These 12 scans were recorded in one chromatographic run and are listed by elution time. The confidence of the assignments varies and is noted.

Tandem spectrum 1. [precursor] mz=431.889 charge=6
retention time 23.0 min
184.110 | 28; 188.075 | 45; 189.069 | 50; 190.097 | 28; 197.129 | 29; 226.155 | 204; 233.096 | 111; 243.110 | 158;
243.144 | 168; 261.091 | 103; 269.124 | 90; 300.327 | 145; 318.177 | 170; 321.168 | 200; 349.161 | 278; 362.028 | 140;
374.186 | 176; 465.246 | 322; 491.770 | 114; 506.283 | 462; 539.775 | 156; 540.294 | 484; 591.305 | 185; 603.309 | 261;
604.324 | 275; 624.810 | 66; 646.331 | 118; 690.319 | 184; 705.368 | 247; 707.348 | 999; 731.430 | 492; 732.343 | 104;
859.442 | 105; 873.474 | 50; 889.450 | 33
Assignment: GGKMPGGPKPGGGPGM[+15.9949]GAPGGHPKPPHR (80%) / GGKM[+15.9949]PGGPKPGGGPGMGAPGGHPKPPHR (5%) / another sequence or form (15%)
Positional isomers that this scan does not fully resolve.
Protein: Splicing factor, proline- and glutamine-rich (Sfpq, Q8VIJ6)
Position in protein: 201-228
Taxon: Mus musculus
Neutral mass: 2585.290 Da
Ion assignments, taking the likeliest candidate: 243.14 [b3]; 269.12 [internal PGGG]; 349.16 [internal PGGH]; 374.19 [b4]; 491.77 [y9 2+]; 506.28 [y4]; 539.78 [b13 2+]; 540.29 [y10 2+]; 604.32 [y12 2+]; 690.32 [b16 2+]; 731.43 [y6]

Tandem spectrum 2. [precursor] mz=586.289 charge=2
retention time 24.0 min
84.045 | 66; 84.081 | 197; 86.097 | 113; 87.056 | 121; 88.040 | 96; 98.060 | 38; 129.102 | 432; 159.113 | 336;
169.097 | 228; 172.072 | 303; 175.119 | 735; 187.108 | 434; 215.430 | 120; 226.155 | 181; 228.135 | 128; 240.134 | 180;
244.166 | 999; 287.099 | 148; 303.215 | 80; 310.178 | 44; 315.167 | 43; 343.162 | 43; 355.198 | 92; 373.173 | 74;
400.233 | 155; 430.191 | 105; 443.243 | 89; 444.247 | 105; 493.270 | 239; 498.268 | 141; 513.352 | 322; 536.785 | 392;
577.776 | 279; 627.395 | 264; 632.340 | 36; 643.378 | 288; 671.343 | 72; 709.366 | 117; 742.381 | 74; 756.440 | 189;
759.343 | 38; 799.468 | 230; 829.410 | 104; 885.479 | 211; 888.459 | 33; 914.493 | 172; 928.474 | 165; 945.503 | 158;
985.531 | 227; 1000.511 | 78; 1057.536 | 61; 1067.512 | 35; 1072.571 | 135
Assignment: NGDEENPLKR (99%)
Calculated monoisotopic mass: 1170.5629 Da
Protein: RNA-binding protein 5 (Rbm5, Q91YE7)
Position in protein: 605-614
Taxon: Mus musculus
Neutral mass: 1170.563 Da
Ion assignments: 84.05 [immonium E-H2O]; 84.08 [immonium K-NH3]; 86.10 [immonium L/I]; 87.06 [a1]; 88.04 [immonium D]; 172.07 [b2]; 175.12 [y1]; 287.10 [b3]; 303.22 [y2]; 443.24 [y7 2+]; 513.35 [y4]; 577.78 [prec-NH3 2+]; 627.40 [y5]; 756.44 [y6]; 885.48 [y7]; 1000.51 [y8]; 1057.54 [y9]

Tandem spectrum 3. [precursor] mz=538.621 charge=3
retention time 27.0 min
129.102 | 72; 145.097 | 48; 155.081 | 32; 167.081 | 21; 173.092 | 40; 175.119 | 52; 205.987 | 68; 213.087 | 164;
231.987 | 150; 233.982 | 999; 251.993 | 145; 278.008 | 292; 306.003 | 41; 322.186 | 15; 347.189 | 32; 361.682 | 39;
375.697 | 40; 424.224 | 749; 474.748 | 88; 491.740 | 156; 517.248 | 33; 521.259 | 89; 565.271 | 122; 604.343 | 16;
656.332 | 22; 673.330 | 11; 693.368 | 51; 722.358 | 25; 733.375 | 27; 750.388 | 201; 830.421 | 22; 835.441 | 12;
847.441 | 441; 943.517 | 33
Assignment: TAIQQEPLESGAKNK (90%)
Calculated monoisotopic mass: 1612.8420 Da
Protein: YLP motif-containing protein 1 (Ylpm1, Q9R0I7)
Position in protein: 209-223
Taxon: Mus musculus
Neutral mass: 1612.841 Da
Ion assignments: 129.10 [y1-H2O]; 145.10 [a2]; 155.08 [b2-H2O]; 173.09 [b2]; 604.34 [y6]; 656.33 [y12-NH3 2+]; 733.38 [y7]; 750.39 [b7-H2O]; 943.52 [y9]

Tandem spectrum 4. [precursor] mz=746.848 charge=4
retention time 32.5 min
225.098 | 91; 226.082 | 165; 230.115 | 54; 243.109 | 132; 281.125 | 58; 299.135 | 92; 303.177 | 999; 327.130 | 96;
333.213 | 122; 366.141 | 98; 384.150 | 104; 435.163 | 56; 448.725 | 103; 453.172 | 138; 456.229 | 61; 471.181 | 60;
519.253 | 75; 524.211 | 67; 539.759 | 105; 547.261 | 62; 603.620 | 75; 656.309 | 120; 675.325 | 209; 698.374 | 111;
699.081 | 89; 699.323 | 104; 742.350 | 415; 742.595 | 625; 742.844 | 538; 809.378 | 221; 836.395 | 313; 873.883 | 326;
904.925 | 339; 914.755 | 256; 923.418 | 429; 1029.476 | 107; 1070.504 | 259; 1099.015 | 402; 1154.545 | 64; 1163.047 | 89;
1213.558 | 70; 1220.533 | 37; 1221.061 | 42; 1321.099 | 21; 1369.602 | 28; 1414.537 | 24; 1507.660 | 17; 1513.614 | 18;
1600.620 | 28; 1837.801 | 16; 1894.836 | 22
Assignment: QNTGSATQGPAYHGVNRTDEMLHTDQR (90%)
Calculated monoisotopic mass: 2983.3591 Da
Protein: AT-rich interactive domain-containing protein 1A (Arid1a, A2BH40)
Position in protein: 1513-1539
Taxon: Mus musculus
Neutral mass: 2983.363 Da
Ion assignments: 225.10 [b2-H2O]; 226.08 [b2-NH3]; 230.12 [internal TQ]; 243.11 [b2]; 303.18 [y2]; 327.13 [b3-NH3]; 384.15 [b4-NH3]; 471.18 [b5-NH3]; 519.25 [y4]; 603.62 [y15 3+]; 656.31 [y5]; 742.35 [prec-H2O 4+]; 742.60 [prec-NH3 4+]; 742.84 [prec-NH3 4+ isotope]; 809.38 [y21 3+]; 836.40 [y14 2+]; 904.93 [y15 2+]; 914.76 [y25 3+]; 1029.48 [y8]; 1070.50 [y18 2+]; 1099.02 [y19 2+]; 1163.05 [y20 2+]; 1213.56 [y21 2+]; 1321.10 [y24 2+]

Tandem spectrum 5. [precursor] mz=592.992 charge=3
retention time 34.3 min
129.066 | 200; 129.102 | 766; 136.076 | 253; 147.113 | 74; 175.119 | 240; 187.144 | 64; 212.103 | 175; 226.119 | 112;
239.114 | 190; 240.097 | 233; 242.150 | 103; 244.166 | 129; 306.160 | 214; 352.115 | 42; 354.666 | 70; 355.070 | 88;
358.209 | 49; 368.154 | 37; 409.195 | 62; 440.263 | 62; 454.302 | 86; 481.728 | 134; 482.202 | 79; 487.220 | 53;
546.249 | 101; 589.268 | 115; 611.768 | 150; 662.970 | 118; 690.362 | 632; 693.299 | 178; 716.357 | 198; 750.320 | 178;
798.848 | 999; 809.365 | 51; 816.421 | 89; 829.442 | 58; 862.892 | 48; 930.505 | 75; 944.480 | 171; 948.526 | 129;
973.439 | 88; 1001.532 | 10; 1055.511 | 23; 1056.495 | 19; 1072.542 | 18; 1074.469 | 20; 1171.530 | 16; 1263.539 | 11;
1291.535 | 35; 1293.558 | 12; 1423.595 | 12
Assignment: KNRLTYATIDGSVNPK (90%)
Calculated monoisotopic mass: 1775.9530 Da
Protein: Transcription termination factor 2 (Ttf2, Q5NC05)
Position in protein: 1007-1022
Taxon: Mus musculus
Neutral mass: 1775.954 Da
Ion assignments: 129.10 [y1-H2O]; 136.08 [immonium Y]; 147.11 [y1]; 226.12 [b2-NH3]; 244.17 [y2]; 358.21 [y3]; 716.36 [y7]; 816.42 [y15-NH3 2+]; 829.44 [y8]; 948.53 [b8]; 1001.53 [y10]

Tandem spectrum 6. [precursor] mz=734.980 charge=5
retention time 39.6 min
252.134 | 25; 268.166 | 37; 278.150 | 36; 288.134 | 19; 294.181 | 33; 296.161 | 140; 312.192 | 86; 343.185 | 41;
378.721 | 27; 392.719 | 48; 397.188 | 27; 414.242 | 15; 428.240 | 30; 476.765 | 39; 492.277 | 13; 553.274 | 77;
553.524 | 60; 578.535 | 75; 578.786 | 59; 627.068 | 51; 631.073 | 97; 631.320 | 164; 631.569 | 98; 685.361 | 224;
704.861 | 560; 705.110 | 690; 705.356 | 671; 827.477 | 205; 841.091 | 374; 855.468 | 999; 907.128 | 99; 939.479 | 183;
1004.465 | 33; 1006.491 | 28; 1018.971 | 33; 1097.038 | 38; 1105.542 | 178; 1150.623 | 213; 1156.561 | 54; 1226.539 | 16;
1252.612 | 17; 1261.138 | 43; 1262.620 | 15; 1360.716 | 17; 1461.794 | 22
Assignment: LRGTQEVAPPTPLTPTSHTANTSPRPVSGMERER (60%) / another sequence or form (40%)
Neutral mass: 3669.864 Da
Ion assignments: 268.17 [internal VAP]; 278.15 [internal PPT-H2O]; 294.18 [internal TPL-H2O]; 296.16 [internal PPT]; 312.19 [internal TPL]; 343.19 [b6 2+]; 392.72 [b7 2+]; 428.24 [b8 2+]; 476.77 [b9 2+]; 685.36 [b6]; 827.48 [a8]; 841.09 [y23 3+]; 855.47 [b8]; 907.13 [y25 3+]; 939.48 [y26 3+]; 1006.49 [y18 2+]; 1097.04 [y20-NH3 2+]; 1105.54 [y20 2+]; 1150.62 [b11]; 1252.61 [y23-NH3 2+]; 1261.14 [y23 2+]; 1461.79 [b14]

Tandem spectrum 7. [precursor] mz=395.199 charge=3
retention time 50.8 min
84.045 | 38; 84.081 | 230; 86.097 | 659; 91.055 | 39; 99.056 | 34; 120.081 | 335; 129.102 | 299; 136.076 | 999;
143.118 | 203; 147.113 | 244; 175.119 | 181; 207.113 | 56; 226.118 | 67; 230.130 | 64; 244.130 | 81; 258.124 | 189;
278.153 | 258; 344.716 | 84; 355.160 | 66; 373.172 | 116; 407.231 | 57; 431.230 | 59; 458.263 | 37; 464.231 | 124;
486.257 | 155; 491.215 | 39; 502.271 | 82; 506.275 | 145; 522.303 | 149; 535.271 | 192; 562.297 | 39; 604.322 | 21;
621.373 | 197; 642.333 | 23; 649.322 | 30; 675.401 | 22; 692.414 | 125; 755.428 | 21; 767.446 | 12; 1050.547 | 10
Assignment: DKELYAWMK (99%)
Calculated monoisotopic mass: 1182.5743 Da
Protein: Probable JmjC domain-containing histone demethylation protein 2C (Jmjd1c, Q69ZK6)
Position in protein: 1693-1701
Taxon: Mus musculus
Neutral mass: 1182.575 Da
Ion assignments: 84.05 [immonium E-H2O]; 84.08 [immonium K-NH3]; 86.10 [immonium L/I]; 129.10 [y1-H2O]; 136.08 [immonium Y]; 147.11 [y1]; 226.12 [b2-H2O]; 230.13 [internal AW-CO]; 244.13 [b2]; 258.12 [internal AW]; 278.15 [y2]; 355.16 [b3-H2O]; 373.17 [b3]; 458.26 [a4]; 464.23 [y3]; 486.26 [b4]; 535.27 [y4]; 649.32 [b5]; 1050.55 [y8-H2O]

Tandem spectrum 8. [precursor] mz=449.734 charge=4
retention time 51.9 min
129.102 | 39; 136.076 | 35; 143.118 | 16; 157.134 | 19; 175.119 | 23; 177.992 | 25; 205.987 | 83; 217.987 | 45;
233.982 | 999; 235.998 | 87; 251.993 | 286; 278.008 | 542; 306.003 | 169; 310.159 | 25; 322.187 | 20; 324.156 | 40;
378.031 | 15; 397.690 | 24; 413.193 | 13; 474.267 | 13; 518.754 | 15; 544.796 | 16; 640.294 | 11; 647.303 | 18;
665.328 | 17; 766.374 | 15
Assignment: HQFPHFLEENKIAVS (90%)
Calculated monoisotopic mass: 1794.9053 Da
Protein: Sal-like protein 4 (Sall4, Q8BX22)
Position in protein: 1053-1067
Taxon: Mus musculus
Neutral mass: 1794.907 Da
Ion assignments: 324.16 [b5 2+]; 397.69 [b6 2+]; 413.19 [b3]; 518.75 [b8 2+]; 640.29 [b10 2+]; 647.30 [b5]

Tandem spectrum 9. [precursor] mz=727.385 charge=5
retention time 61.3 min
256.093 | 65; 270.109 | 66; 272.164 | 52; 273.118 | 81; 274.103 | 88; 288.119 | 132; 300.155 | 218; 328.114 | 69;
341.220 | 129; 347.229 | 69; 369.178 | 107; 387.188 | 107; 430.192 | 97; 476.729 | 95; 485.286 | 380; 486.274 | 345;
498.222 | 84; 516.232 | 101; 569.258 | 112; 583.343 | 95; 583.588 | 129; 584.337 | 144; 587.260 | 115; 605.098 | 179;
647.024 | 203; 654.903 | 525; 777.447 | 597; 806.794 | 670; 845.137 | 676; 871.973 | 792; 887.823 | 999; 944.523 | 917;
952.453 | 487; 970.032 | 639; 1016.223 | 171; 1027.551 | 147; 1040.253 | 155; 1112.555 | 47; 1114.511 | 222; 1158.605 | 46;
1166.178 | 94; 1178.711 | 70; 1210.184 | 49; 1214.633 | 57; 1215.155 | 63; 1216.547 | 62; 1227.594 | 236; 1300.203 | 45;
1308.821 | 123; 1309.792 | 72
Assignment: LGESEASQGIEDSPFQHSPLSKPIVRPAAGSLLSK (90%)
Calculated monoisotopic mass: 3631.8846 Da
Protein: Germinal-center associated nuclear protein (Mcm3ap, Q9WUU9)
Position in protein: 514-548
Taxon: Mus musculus
Neutral mass: 3631.889 Da
Ion assignments: 256.09 [internal GES-H2O]; 270.11 [internal SEA-H2O]; 272.16 [a3]; 273.12 [internal SQG]; 274.10 [internal GES]; 288.12 [internal SEA]; 300.16 [b3]; 347.23 [y3]; 369.18 [b4-H2O]; 387.19 [b4]; 498.22 [b5-H2O]; 516.23 [b5]; 569.26 [b6-H2O]; 587.26 [b6]; 654.90 [y13 2+]; 777.45 [y22 3+]; 887.82 [y25 3+]; 944.52 [y27 3+]; 1016.22 [y29 3+]; 1216.55 [b12]; 1308.82 [y13]

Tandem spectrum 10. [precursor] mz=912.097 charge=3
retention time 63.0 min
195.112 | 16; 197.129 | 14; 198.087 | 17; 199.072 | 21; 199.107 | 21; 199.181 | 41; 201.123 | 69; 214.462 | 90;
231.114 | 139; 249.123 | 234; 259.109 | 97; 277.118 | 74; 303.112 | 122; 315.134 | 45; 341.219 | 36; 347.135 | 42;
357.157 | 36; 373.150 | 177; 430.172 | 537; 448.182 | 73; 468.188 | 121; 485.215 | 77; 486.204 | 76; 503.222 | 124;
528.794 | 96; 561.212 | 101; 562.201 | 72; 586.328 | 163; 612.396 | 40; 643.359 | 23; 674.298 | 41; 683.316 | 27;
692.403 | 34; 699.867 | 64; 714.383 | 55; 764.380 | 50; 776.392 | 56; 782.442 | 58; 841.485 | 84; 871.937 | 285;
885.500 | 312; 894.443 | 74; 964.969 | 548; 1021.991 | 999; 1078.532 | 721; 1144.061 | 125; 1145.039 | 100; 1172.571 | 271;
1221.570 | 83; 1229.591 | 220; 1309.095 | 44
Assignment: EFNGMINGETNENIDVSEELPARR (90%)
Calculated monoisotopic mass: 2733.2664 Da
Protein: Polycomb protein Suz12 (Suz12, Q80U70)
Position in protein: 263-286
Taxon: Mus musculus
Neutral mass: 2733.269 Da
Ion assignments: 249.12 [a2]; 259.11 [b2-H2O]; 277.12 [b2]; 303.11 [internal NGM]; 373.15 [b3-H2O]; 430.17 [b4-H2O]; 448.18 [b4]; 528.79 [y9 2+]; 561.21 [b5-H2O]; 562.20 [b5-NH3]; 612.40 [y5]; 674.30 [b6-H2O]; 699.87 [y12 2+]; 764.38 [y13 2+]; 871.94 [y15 2+]; 964.97 [y17 2+]; 1021.99 [y18 2+]; 1078.53 [y19 2+]; 1144.06 [y20 2+]; 1172.57 [y21 2+]; 1229.59 [y22 2+]

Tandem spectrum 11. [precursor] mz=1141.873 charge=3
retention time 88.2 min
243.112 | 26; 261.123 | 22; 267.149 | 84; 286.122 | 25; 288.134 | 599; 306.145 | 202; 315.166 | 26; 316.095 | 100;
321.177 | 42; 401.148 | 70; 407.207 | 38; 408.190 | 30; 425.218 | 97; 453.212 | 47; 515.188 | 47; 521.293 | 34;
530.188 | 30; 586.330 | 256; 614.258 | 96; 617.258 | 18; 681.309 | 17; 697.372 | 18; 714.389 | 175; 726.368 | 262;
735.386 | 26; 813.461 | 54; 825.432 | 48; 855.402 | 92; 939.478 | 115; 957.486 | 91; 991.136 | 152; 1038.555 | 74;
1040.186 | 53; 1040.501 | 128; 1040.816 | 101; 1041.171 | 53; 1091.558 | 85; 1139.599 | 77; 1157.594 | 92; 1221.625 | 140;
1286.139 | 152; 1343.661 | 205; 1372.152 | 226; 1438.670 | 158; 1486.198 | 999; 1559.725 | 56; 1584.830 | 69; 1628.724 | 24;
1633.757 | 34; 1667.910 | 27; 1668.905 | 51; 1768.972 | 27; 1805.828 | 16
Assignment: GTFFPMGDEGASSQVGRDAGIGFTVNVPWNGPR (90%)
Calculated monoisotopic mass: 3422.6102 Da
Protein: Protein deacetylase HDAC6 (Hdac6, Q9Z2V5)
Position in protein: 676-708
Taxon: Mus musculus
Neutral mass: 3422.597 Da
Ion assignments: 286.12 [internal PMG]; 288.13 [b3-H2O]; 306.15 [b3]; 315.17 [y5 2+]; 401.15 [internal PMGD]; 425.22 [a4]; 453.21 [b4]; 530.19 [internal PMGDE]; 681.31 [b6]; 726.37 [y6]; 825.43 [y7]; 939.48 [y8]; 1038.56 [y9]; 1139.60 [y10]; 1157.59 [y22 2+]; 1221.63 [y24 2+]; 1286.14 [y25 2+]; 1343.66 [y12]; 1372.15 [y27 2+]; 1486.20 [y29 2+]; 1559.73 [y30 2+]; 1584.83 [y15]

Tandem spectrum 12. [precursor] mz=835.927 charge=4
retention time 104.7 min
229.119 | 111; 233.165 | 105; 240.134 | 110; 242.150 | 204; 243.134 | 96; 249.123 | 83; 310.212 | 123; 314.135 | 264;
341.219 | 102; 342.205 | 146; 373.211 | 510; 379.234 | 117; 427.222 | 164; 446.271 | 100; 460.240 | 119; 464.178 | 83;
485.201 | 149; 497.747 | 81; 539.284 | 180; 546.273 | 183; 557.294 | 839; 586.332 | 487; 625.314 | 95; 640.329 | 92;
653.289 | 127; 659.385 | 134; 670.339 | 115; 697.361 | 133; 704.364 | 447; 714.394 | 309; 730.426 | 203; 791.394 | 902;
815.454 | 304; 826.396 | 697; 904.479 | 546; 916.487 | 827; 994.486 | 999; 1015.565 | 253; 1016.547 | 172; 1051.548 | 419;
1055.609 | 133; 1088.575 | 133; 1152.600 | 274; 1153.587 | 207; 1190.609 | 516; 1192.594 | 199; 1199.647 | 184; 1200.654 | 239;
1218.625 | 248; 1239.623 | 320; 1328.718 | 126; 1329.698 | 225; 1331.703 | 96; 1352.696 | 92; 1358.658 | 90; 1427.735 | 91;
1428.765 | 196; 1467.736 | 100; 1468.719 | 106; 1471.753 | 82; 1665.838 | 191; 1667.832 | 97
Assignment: ILDPNSGEPAPVLSSPTPTDLSTFLSFPSPEK (99%)
Calculated monoisotopic mass: 3339.6762 Da
Protein: Ran GTPase-activating protein 1 (Rangap1, P46061)
Position in protein: 416-447
Taxon: Mus musculus
Neutral mass: 3339.679 Da
Ion assignments: 229.12 [internal LD]; 249.12 [internal TF]; 310.21 [internal PVL]; 314.14 [internal PTD]; 342.21 [b3]; 373.21 [y3]; 427.22 [internal PTDL]; 460.24 [y4]; 485.20 [internal PNSGE]; 539.28 [y5-H2O]; 557.29 [y5]; 640.33 [b6]; 697.36 [b7]; 704.36 [y6]; 791.39 [y7]; 826.40 [b8]; 904.48 [y8]; 994.49 [b10]; 1051.55 [y9]; 1152.60 [y10]; 1190.61 [b12]; 1239.62 [y11]; 1352.70 [y12]; 1467.74 [y13]; 1665.84 [y15]

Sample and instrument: Sample source (organism): Mus musculus. Nuclear extracts from 50 million cells, sonication and Benzonase digestion, overnight GFP-trap magnetic agarose immunoprecipitation, five washes. Protease for the digest: trypsin. Fragment spectra were generated by HCD and measured on Q Exactive HF-X.